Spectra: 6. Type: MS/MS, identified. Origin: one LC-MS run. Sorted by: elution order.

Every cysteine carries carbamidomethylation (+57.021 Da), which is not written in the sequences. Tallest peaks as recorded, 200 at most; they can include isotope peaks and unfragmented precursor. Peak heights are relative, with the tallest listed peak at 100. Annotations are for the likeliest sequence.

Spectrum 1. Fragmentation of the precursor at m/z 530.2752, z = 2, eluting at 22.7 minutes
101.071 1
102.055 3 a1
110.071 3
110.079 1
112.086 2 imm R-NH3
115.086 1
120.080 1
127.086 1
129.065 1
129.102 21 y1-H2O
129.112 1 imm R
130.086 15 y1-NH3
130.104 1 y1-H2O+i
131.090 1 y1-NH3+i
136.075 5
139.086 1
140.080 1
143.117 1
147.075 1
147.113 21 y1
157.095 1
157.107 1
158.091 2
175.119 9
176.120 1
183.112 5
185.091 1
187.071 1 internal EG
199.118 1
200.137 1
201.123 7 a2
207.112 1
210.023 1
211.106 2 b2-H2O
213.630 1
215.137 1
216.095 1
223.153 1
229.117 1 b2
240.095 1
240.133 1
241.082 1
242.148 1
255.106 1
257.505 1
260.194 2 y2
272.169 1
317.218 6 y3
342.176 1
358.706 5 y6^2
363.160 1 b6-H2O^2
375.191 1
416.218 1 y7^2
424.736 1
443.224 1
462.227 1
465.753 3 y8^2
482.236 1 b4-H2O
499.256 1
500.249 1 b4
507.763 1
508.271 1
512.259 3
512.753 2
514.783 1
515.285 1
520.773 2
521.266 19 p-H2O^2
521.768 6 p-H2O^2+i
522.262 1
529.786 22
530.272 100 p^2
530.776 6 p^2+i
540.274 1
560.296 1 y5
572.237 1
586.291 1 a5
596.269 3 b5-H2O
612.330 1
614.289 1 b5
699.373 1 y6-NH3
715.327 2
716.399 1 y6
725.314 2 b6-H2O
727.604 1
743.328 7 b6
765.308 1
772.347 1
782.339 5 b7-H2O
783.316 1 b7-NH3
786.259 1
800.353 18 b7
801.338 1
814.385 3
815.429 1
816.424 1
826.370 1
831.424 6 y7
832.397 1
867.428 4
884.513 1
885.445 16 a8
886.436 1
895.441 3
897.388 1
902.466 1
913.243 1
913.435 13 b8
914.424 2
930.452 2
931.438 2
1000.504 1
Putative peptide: EVDRNEGLK (almost certain)

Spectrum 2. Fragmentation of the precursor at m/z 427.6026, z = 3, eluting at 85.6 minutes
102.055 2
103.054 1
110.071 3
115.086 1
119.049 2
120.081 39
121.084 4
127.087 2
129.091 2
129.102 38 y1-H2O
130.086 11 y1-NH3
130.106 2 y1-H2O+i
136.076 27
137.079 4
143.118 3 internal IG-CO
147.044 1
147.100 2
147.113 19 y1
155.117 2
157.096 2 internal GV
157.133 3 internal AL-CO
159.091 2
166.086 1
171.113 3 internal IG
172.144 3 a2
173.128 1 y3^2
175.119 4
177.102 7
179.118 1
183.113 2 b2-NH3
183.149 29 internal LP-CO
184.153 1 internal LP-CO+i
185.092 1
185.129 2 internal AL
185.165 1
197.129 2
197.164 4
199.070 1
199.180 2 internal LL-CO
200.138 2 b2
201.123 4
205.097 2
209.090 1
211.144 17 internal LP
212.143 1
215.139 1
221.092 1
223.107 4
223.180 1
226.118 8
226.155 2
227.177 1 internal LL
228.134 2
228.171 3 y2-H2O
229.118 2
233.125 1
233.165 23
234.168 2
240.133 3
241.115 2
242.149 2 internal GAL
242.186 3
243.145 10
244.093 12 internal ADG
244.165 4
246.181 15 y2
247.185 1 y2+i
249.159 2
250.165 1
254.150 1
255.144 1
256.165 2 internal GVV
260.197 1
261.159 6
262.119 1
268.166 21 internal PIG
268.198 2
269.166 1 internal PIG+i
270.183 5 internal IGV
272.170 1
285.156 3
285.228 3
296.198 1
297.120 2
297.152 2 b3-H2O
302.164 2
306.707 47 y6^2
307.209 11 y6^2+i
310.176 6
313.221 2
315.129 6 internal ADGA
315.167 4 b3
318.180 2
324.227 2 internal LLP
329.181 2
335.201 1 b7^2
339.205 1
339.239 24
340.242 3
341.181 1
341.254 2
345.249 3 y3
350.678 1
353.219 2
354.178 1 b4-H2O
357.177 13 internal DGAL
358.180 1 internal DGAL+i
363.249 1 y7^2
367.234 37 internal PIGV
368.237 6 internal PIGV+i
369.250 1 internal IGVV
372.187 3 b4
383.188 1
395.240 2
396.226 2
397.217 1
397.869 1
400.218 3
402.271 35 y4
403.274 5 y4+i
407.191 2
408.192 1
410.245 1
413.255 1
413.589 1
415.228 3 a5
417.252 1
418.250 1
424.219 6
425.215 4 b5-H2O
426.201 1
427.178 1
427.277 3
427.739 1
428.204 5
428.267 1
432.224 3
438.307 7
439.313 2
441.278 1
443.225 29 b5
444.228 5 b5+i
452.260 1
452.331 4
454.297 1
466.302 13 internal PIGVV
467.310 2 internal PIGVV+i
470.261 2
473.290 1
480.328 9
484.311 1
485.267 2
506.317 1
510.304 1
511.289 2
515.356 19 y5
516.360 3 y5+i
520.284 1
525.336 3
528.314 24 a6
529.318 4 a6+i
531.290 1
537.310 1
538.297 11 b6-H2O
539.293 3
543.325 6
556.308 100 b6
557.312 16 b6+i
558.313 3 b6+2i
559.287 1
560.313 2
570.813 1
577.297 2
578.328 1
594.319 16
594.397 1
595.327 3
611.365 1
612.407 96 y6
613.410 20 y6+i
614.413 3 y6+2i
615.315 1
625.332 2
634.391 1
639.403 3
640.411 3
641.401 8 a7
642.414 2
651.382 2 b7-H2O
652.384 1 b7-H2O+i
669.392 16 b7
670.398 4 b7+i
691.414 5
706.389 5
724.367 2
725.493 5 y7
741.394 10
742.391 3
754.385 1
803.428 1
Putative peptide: KADGALLPIGVVK (almost certain)

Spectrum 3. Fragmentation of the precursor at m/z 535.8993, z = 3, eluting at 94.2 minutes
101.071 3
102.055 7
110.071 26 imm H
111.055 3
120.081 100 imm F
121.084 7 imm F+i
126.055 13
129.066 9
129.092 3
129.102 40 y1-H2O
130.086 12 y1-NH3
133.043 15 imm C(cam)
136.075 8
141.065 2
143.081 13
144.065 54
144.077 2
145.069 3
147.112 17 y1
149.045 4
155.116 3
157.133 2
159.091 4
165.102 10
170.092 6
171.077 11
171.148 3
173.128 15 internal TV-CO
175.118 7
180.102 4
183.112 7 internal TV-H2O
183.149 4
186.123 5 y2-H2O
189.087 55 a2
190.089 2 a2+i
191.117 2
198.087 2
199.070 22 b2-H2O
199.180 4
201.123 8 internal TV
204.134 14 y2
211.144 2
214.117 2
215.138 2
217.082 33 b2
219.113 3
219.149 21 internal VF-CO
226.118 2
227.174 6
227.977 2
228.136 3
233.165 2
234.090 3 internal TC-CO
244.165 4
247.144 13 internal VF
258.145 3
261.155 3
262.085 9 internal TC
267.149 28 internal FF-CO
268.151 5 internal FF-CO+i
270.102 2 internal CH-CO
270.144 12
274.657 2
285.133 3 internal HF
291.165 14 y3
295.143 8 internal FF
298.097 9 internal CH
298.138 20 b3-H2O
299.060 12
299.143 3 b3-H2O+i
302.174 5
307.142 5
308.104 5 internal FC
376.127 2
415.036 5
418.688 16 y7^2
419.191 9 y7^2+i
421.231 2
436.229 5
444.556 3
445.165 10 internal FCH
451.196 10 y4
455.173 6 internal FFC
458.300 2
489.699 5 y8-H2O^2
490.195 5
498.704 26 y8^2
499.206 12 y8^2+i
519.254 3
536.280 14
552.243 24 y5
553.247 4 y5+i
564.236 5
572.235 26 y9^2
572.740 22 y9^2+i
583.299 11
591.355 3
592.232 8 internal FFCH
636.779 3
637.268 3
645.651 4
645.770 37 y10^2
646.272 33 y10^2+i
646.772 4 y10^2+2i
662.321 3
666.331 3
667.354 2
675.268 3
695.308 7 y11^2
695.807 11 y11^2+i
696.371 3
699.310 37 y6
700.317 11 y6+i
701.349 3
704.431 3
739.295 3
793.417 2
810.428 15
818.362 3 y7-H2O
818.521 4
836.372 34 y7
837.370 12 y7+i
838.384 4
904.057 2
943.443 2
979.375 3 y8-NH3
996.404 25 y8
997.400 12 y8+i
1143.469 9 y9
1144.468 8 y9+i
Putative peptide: DTVFFCHFTCSGK (almost certain)

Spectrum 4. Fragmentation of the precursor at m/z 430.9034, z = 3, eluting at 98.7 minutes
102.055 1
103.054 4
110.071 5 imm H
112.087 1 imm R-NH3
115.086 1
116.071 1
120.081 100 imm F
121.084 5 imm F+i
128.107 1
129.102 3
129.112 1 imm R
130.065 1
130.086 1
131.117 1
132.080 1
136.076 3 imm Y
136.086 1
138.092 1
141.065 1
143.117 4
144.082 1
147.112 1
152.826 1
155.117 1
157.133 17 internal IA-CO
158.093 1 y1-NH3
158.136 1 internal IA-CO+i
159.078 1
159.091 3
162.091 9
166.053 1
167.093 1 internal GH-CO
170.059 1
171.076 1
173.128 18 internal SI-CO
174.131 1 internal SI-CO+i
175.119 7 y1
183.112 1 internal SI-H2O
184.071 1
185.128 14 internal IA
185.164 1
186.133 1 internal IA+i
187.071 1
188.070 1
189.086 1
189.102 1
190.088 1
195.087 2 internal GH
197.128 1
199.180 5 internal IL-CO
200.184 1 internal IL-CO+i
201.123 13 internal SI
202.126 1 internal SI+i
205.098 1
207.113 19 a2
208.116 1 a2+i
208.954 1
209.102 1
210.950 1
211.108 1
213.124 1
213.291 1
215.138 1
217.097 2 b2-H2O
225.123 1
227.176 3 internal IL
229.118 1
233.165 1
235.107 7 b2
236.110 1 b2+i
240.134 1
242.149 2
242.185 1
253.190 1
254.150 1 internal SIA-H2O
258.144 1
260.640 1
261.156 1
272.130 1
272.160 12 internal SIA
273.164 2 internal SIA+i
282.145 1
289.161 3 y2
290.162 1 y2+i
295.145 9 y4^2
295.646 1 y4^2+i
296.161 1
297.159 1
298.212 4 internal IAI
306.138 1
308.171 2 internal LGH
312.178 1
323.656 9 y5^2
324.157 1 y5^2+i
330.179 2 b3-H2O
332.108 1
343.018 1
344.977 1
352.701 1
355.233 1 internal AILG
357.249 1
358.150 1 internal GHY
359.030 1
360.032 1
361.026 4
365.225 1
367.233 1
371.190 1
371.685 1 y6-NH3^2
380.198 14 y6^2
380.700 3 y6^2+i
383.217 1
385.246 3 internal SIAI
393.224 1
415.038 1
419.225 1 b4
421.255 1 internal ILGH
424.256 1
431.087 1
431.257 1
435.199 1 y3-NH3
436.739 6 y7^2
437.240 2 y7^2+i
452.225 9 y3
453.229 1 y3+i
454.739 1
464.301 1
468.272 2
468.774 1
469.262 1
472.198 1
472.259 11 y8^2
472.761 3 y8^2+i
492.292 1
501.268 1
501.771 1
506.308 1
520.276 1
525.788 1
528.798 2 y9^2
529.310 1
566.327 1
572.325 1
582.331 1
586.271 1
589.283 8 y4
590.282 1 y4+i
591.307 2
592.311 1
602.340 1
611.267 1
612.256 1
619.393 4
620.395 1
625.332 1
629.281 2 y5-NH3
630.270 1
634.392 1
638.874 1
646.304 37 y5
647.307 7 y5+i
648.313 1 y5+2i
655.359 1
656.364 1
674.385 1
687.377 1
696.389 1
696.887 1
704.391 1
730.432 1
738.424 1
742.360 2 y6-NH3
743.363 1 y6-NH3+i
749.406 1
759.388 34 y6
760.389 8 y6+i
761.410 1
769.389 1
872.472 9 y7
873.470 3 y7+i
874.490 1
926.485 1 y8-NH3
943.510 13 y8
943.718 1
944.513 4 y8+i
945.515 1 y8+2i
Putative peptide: FSIAILGHYNR (almost certain)

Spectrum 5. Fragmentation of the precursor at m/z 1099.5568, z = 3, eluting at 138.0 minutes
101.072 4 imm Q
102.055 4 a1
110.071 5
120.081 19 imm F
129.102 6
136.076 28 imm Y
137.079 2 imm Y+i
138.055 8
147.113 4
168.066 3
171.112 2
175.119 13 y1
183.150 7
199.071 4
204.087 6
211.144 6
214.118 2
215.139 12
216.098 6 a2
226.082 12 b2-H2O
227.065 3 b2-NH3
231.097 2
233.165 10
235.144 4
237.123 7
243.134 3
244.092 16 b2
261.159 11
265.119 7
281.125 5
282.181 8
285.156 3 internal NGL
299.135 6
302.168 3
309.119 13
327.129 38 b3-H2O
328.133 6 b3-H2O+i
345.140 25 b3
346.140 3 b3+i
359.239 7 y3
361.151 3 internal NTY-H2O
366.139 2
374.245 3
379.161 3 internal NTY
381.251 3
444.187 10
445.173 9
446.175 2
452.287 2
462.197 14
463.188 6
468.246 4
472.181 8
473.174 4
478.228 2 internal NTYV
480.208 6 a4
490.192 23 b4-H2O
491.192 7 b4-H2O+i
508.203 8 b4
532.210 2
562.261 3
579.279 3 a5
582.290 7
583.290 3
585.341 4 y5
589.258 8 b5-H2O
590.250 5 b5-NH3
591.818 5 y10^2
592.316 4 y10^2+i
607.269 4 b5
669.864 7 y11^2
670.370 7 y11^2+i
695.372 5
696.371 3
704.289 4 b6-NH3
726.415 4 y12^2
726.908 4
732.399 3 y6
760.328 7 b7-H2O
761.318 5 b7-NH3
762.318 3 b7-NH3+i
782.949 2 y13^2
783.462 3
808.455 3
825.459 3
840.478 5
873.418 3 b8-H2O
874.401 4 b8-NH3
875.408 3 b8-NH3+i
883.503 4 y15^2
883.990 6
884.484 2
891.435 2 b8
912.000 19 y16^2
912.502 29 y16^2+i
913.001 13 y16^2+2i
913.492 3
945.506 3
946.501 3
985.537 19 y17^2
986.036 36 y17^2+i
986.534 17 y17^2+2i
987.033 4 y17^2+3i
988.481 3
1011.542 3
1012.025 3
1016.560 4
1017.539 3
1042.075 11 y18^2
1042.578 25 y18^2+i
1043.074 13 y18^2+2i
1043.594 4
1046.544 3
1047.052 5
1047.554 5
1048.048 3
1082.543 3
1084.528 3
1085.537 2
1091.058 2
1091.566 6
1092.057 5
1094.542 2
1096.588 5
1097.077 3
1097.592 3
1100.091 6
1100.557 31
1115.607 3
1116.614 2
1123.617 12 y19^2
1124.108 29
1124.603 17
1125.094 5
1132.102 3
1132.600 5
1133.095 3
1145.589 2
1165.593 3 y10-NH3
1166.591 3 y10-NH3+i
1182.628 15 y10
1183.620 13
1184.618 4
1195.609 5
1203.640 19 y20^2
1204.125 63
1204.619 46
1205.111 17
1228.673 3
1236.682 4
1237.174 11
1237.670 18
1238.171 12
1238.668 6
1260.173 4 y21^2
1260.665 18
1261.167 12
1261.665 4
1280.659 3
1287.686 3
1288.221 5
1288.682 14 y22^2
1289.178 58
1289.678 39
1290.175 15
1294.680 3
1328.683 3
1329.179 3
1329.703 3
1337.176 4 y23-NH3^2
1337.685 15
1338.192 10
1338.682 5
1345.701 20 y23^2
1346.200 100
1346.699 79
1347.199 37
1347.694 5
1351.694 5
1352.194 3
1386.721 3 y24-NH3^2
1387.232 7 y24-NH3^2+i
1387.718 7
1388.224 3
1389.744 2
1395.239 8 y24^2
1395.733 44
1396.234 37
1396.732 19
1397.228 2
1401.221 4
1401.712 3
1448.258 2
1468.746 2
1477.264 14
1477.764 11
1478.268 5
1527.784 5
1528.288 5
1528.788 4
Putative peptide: ENTYVNGLCYLFGSNLLRPPQQFPEALR (almost certain)

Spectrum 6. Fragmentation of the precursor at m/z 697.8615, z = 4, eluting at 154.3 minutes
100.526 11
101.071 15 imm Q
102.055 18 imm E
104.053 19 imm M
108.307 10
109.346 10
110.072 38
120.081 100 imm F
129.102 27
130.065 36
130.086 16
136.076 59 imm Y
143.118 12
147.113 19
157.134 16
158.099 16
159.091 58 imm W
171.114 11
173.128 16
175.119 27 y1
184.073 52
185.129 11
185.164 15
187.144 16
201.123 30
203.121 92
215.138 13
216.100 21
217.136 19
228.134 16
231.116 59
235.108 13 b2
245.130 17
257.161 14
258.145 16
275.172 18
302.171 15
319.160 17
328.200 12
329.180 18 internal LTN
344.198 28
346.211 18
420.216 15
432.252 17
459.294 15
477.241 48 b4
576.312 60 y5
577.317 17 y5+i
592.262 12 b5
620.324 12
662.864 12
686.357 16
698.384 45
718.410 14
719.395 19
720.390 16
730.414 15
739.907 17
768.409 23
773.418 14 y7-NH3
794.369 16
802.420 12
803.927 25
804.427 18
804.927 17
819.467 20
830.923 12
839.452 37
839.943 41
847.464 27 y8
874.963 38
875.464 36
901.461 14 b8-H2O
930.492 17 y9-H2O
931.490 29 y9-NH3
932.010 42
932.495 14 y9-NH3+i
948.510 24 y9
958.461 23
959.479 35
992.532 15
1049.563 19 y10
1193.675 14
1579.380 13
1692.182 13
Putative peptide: FSLEDLLTNIMIYWTTGTIVSSQR (highly likely)

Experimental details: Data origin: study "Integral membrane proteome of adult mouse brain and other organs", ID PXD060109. Material from Mus musculus was analysed. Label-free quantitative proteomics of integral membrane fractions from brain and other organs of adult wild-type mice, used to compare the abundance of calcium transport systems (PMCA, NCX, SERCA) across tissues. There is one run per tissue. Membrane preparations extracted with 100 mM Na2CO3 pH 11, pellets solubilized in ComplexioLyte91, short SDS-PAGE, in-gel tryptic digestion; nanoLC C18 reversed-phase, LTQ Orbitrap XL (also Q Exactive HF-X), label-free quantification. Recorded for this sample: genotype: wild type; material: lung; extract: integral membrane fraction (carbonate-extracted); time: adult. Digestion was done with trypsin.